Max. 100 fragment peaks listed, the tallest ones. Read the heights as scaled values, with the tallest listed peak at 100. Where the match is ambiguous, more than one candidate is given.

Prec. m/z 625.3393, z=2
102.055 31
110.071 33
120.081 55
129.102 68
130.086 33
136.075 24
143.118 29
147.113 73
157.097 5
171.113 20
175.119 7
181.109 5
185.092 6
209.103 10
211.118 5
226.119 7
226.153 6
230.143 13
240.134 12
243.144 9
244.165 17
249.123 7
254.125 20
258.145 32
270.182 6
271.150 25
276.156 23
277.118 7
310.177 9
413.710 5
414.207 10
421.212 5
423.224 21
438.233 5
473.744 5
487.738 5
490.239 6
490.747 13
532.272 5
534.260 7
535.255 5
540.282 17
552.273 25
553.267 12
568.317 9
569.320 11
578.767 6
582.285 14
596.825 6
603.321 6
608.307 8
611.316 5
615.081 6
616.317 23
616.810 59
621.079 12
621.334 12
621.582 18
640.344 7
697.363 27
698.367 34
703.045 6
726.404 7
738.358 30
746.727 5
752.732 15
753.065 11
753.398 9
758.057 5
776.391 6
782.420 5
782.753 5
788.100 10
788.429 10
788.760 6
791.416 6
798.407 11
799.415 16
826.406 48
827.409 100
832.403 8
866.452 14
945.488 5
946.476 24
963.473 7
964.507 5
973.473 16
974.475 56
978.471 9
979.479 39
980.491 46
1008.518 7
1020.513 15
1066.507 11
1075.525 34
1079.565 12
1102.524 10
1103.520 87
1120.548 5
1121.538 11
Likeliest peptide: GLVNKWNQYK - 99%
Formula: C58H88N16O15
Precursor mass error: +2.0 ppm
Explained intensity: 26%
Bonds covered: 9 of 9
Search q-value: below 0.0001
Protein: NADH-quinone oxidoreductase subunit I (nuoI, B2ULY5)
Residues whose order the peaks leave open: none
Annotated peaks: y1 147.113, y1-H2O 129.102, y7 980.491, y1-NH3 130.086, y5 738.358, a2 143.118, y4 552.273, imm. Y 136.075, b2 171.113, y8(2+) 540.282, y6 866.452, y7(2+) 490.747, y8 1079.565, y2 310.177, y7-NH3 963.473, b3 270.182, y9(2+) 596.825, y4-NH3 535.255, y3-NH3 421.212, y3 438.233

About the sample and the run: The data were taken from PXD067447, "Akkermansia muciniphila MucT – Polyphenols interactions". organism=Akkermansia muciniphila ATCC BAA-835. Experimental condition: strain: MucT (ATCC BAA-835); material: cells; medium: basal medium; treatment: vehicle control; time: 12 h. The protease used was trypsin. The peptide ions were fragmented by HCD; the mass spectrometer was Orbitrap Exploris 480.